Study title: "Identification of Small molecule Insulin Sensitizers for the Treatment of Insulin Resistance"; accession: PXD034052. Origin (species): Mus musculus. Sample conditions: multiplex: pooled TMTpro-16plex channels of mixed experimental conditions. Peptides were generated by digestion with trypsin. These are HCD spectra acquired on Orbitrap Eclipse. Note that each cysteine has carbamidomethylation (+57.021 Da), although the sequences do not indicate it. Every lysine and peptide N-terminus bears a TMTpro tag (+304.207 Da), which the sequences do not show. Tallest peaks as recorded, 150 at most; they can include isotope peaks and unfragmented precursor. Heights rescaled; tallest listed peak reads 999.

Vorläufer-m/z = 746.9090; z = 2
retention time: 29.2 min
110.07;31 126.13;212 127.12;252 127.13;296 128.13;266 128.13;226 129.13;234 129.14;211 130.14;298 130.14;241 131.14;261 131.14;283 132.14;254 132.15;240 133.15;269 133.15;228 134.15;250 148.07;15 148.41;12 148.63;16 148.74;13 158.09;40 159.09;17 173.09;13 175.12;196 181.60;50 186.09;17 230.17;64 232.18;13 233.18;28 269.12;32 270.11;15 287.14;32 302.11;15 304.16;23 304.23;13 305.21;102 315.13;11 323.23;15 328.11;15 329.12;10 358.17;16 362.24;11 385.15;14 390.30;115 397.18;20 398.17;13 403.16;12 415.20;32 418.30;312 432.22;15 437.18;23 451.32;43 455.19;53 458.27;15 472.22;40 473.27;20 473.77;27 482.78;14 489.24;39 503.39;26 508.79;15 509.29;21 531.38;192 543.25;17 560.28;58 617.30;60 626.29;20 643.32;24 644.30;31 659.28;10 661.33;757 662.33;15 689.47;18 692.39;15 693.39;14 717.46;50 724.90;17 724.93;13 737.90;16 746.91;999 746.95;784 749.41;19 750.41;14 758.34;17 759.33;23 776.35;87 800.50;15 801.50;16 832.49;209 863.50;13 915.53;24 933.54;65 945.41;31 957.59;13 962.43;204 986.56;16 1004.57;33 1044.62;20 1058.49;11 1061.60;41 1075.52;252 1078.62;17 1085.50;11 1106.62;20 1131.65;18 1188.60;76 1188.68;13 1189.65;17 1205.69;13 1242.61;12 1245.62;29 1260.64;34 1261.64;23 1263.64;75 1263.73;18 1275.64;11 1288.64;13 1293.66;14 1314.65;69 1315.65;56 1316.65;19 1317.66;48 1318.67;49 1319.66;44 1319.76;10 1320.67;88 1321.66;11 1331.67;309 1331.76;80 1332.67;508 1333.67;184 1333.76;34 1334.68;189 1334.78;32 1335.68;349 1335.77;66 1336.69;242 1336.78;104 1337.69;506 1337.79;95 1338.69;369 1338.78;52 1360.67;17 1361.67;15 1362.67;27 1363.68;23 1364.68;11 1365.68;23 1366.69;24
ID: LIWDTAGQER (0.99)
Molecular formula: C60[13C]7H106N16[15N]2O20 | Theoretical neutral mass: 1491.8006 Da | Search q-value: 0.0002 | Cleavage: one end was not made by the enzyme | Residues whose order the peaks leave open: none
Annotated peaks: 126.13 [reporter], 127.12 [reporter], 127.13 [reporter], 128.13 [reporter], 128.13 [reporter], 129.13 [reporter], 129.14 [reporter], 130.14 [reporter], 130.14 [reporter], 131.14 [reporter], 131.14 [reporter], 132.14 [reporter], 132.15 [reporter], 133.15 [reporter], 133.15 [reporter], 134.15 [reporter], 158.09 [y1-NH3], 159.09 [immonium W], 173.09 [internal-TA], 175.12 [y1], 186.09 [internal-GQ], 287.14 [y2-NH3], 302.11 [internal-WD], 304.16 [y2], 305.21 [intact tag], 315.13 [internal-GQE], 358.17 [internal-TAGQ], 385.15 [internal-WDT-H2O], 390.30 [a1], 403.16 [internal-WDT], 415.20 [y3-NH3], 418.30 [b1], 432.22 [y3], 472.22 [y4-NH3], 489.24 [y4], 503.39 [a2], 531.38 [b2], 543.25 [y5-NH3], 560.28 [y5], 643.32 [y6-H2O], 644.30 [y6-NH3], 661.33 [y6], 662.33 [y6 isotope], 689.47 [a3], 717.46 [b3], 737.90 [p-H2O++], 746.91 [p++], 758.34 [y7-H2O], 759.33 [y7-NH3], 776.35 [y7], 832.49 [b4], 915.53 [b5-H2O], 933.54 [b5], 945.41 [y8-NH3], 962.43 [y8], 986.56 [b6-H2O], 1004.57 [b6], 1058.49 [y9-NH3], 1061.60 [b7], 1075.52 [y9], 1189.65 [b8]